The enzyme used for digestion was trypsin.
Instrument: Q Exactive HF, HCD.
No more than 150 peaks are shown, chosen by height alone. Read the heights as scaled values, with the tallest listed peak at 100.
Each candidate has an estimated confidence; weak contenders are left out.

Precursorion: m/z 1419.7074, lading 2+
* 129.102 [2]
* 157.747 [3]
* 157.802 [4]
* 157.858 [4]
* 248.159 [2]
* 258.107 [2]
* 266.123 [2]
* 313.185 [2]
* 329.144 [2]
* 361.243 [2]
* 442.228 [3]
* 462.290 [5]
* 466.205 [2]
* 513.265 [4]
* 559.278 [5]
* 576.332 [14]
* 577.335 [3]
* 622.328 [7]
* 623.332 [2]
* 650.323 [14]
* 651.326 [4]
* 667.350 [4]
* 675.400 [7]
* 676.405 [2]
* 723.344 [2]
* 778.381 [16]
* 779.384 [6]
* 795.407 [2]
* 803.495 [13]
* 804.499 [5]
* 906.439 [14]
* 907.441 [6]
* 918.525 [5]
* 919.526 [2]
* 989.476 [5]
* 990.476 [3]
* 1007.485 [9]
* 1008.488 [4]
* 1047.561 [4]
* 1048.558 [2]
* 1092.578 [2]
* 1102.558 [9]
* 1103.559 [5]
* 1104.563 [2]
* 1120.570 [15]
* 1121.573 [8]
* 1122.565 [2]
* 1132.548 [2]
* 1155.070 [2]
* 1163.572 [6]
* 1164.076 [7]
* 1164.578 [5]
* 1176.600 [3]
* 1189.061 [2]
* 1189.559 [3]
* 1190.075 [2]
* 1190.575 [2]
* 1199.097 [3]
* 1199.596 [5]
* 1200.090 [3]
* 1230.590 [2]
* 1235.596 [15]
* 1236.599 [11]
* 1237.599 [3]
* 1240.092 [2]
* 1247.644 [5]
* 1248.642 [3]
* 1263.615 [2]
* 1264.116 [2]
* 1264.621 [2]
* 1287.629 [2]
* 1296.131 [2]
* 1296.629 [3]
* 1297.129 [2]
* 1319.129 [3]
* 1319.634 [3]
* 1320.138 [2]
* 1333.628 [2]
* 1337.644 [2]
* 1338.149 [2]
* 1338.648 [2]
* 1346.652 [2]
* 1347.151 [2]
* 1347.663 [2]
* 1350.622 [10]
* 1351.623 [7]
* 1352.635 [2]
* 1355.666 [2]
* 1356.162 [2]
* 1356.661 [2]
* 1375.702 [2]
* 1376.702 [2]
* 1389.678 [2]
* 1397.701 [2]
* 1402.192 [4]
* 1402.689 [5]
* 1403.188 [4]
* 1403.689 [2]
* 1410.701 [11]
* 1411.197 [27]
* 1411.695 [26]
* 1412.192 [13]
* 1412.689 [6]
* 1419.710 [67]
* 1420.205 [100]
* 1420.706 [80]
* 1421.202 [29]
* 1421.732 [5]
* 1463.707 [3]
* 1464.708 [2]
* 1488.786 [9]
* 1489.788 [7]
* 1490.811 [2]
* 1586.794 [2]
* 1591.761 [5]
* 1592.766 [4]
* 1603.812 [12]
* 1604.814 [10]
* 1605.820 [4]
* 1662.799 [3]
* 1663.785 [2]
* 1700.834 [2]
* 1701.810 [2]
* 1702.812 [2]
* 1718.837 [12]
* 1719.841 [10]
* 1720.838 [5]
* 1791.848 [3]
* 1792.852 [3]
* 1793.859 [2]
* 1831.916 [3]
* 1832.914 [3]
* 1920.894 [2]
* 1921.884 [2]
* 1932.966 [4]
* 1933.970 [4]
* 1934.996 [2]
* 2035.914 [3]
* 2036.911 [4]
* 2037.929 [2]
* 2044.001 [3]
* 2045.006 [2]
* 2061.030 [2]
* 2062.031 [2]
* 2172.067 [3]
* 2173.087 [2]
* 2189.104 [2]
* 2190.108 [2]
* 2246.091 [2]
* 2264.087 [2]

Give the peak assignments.
129.102 (y1-18) | 248.159 (y2) | 258.107 (internal QE) | 266.123 (internal HQ) | 313.185 (b3) | 329.144 (internal QEA) | 361.243 (y3) | 442.228 (b4) | 462.290 (y4) | 466.205 (internal QEAH) | 513.265 (b5) | 576.332 (y5) | 577.335 (y5+i) | 622.328 (a6) | 623.332 (a6+i) | 650.323 (b6) | 651.326 (b6+i) | 675.400 (y6) | 676.405 (y6+i) | 778.381 (b7) | 779.384 (b7+i) | 803.495 (y7) | 804.499 (y7+i) | 906.439 (b8) | 907.441 (b8+i) | 918.525 (y8) | 919.526 (y8+i) | 989.476 (b9-18) | 990.476 (b9-18+i) | 1007.485 (b9) | 1008.488 (b9+i) | 1047.561 (y9) | 1048.558 (y9+i) | 1092.578 (a10) | 1102.558 (b10-18) | 1103.559 (b10-18+i) | 1104.563 (b10-18+2i) | 1120.570 (b10) | 1121.573 (b10+i) | 1155.070 (y20-17^2) | 1163.572 (y20^2) | 1164.076 (y20^2+i) | 1164.578 (y20^2+2i) | 1176.600 (y10) | 1189.061 (b21^2) | 1189.559 (b21^2+i) | 1199.097 (y21^2) | 1199.596 (y21^2+i) | 1200.090 (y21^2+2i) | 1230.590 (b22-18^2) | 1235.596 (b11) | 1236.599 (b11+i) | 1237.599 (b11+2i) | 1247.644 (y11) | 1248.642 (y11+i) | 1263.615 (y22^2) | 1264.116 (y22^2+i) | 1264.621 (y22^2+2i) | 1296.131 (b23^2) | 1296.629 (b23^2+i) | 1297.129 (b23^2+2i) | 1319.129 (y23-17^2) | 1319.634 (y23-17^2+i) | 1320.138 (y23-17^2+2i) | 1337.644 (b24-18^2) | 1338.149 (b24-18^2+i) | 1338.648 (b24-18^2+2i) | 1346.652 (b24^2) | 1347.151 (b24^2+i) | 1347.663 (b24^2+2i) | 1350.622 (b12) | 1351.623 (b12+i) | 1352.635 (b12+2i) | 1375.702 (y12) | 1376.702 (y12+i) | 1410.701 (precursor-18^2) | 1411.197 (precursor-17^2) | 1411.695 (precursor-17^2+i) | 1412.192 (precursor-17^2+2i) | 1412.689 (precursor-17^2+3i) | 1419.710 (precursor^2) | 1420.205 (precursor^2+i) | 1420.706 (precursor^2+2i) | 1421.202 (precursor^2+3i) | 1463.707 (b13) | 1464.708 (b13+i) | 1488.786 (y13) | 1489.788 (y13+i) | 1586.794 (y14-17) | 1591.761 (b14) | 1592.766 (b14+i) | 1603.812 (y14) | 1604.814 (y14+i) | 1605.820 (y14+2i) | 1662.799 (b15) | 1700.834 (y15-18) | 1701.810 (y15-17) | 1702.812 (y15-17+i) | 1718.837 (y15) | 1719.841 (y15+i) | 1720.838 (y15+2i) | 1791.848 (b16) | 1792.852 (b16+i) | 1793.859 (b16+2i) | 1831.916 (y16) | 1832.914 (y16+i) | 1920.894 (b17) | 1921.884 (b17+i) | 1932.966 (y17) | 1933.970 (y17+i) | 2035.914 (b18) | 2036.911 (b18+i) | 2037.929 (b18+2i) | 2044.001 (y18-17) | 2045.006 (y18-17+i) | 2061.030 (y18) | 2062.031 (y18+i) | 2172.067 (y19-17) | 2173.087 (y19-17+i)

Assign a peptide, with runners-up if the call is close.
ALQEAHQQTLDDLQAEEDKVNTLTK (confidence 0.99)

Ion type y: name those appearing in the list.
y2, y3, y4, y5, y6, y7, y8, y9, y10, y11, y12, y13, y14, y15, y16, y17, y18, y20, y21 and y22.

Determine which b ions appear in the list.
b3, b4, b5, b6, b7, b8, b9, b10, b11, b12, b13, b14, b15, b16, b17, b18, b21, b23 and b24.

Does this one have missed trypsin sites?
Count: 1. Location: after K19.

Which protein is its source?
Myosin-2 (Myh2, G3UW82), residues 1005 to 1029 (other genes whose proteins hold it: 3).